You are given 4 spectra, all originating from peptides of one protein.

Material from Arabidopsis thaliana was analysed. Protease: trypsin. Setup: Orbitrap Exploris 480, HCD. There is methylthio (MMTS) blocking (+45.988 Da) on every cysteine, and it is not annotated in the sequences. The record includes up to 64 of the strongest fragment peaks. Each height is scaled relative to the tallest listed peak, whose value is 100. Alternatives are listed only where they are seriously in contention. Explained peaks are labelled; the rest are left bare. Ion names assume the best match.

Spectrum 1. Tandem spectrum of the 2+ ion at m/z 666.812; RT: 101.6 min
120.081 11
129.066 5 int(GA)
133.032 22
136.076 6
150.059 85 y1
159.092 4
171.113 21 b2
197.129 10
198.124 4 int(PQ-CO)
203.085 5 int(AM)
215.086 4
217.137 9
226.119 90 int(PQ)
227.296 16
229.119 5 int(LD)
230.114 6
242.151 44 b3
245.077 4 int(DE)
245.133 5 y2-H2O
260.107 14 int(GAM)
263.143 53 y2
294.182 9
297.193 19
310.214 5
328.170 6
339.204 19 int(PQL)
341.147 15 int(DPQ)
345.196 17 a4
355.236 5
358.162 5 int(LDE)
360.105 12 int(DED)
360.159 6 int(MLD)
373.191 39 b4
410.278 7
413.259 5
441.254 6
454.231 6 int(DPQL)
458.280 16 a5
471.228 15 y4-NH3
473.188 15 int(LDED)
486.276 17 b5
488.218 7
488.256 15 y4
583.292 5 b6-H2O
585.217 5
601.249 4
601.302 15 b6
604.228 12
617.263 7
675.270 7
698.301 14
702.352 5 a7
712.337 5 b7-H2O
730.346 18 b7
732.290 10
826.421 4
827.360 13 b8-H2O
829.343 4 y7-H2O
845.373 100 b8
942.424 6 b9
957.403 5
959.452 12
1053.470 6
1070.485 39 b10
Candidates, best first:
- LGAMLDEDPQLM (prob. 99%)

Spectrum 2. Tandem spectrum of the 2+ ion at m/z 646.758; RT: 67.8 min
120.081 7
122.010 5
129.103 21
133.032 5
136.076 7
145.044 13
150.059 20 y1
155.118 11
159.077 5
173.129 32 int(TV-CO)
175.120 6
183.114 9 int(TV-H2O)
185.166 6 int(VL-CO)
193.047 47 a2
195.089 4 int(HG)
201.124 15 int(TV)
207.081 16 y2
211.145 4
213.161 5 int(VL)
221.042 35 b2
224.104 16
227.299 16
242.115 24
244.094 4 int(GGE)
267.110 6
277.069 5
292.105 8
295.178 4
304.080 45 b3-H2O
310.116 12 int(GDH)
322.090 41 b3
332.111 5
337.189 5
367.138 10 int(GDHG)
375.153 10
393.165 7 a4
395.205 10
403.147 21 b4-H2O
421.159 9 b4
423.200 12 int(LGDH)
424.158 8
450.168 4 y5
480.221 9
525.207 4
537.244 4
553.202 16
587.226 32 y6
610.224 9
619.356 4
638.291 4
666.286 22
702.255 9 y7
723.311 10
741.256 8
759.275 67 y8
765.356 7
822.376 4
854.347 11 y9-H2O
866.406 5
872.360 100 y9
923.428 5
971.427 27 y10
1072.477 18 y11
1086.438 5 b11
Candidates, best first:
- ACTVLGDHGGEGM (prob. 99%)

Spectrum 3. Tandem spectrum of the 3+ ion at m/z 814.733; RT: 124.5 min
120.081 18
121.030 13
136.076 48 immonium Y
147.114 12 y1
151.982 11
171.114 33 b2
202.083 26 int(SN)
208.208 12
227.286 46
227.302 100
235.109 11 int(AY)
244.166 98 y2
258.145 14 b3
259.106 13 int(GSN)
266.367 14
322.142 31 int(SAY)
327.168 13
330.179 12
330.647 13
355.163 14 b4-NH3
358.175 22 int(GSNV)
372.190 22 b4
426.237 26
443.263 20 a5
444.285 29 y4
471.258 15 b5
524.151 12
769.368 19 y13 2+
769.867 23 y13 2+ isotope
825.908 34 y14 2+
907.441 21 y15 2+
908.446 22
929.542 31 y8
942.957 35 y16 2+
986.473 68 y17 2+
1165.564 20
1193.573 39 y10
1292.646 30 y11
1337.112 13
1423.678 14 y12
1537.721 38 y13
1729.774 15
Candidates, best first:
- IGSNVSAYINMVCDTLRN(deam)SLPK (prob. 98%)

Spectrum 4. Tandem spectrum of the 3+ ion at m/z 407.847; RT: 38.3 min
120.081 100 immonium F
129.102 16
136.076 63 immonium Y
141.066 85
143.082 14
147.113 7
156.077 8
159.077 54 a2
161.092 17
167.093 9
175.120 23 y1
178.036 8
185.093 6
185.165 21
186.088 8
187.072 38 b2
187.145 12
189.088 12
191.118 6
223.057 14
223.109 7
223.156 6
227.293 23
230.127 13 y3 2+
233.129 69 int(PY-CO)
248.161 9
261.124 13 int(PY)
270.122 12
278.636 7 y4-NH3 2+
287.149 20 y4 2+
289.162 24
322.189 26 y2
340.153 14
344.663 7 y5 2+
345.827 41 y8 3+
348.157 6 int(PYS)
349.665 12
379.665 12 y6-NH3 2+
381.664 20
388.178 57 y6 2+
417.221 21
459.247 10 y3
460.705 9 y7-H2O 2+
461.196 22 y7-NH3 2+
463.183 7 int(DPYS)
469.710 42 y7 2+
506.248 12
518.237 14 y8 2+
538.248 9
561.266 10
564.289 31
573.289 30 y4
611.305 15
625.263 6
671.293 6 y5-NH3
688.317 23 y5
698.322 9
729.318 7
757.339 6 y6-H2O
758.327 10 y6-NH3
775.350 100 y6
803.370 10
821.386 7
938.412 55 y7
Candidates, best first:
- ADPYSDNHFR (prob. 99%)

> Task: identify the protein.
Phragmoplastin DRP1C (DRP1C, Q8LF21).

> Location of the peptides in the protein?
ACTVLGDHGGEGM (17-29), ADPYSDNHFR (515-524), IGSNVSAYINMVCDTLRNSLPK (526-547), LGAMLDEDPQLM (577-588).

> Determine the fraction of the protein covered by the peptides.
9%, that is 57 of 614 residues.